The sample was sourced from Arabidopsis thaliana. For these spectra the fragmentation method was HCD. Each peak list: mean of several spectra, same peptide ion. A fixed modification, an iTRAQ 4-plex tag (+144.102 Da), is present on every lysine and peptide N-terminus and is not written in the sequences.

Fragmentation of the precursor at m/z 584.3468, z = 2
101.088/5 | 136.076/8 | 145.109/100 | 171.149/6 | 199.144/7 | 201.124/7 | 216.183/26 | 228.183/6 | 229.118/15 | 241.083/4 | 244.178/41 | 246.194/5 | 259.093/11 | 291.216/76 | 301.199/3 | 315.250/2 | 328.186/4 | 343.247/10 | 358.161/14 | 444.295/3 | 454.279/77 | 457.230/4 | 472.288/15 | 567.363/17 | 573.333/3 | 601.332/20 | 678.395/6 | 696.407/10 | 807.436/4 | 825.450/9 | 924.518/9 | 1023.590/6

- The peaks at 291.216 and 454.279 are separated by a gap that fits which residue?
  Subtraction gives 163.063, which matches the residue mass of tyrosine (Y) (163.063).

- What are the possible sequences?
  VVEEIYK (confidence 99%)

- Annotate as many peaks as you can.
  145.109 (cleaved tag), 454.279 (y2), 291.216 (y1), 244.178 (b1), 216.183 (a1), 601.332 (b4), 567.363 (y3), 229.118 (internal-VE), 472.288 (b3), 358.161 (internal-VEE), 259.093 (internal-EE), 343.247 (b2), 696.407 (y4), 924.518 (y6), 825.450 (y5), 136.076 (Y immonium), 201.124 (internal-VE-CO), 678.395 (y4-H2O), 241.083 (internal-EE-H2O), 807.436 (y5-H2O), 444.295 (a3), 573.333 (a4), 315.250 (a2)

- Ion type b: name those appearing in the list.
  b1, b2, b3 and b4.

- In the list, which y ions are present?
  y1, y2, y3, y4, y5 and y6.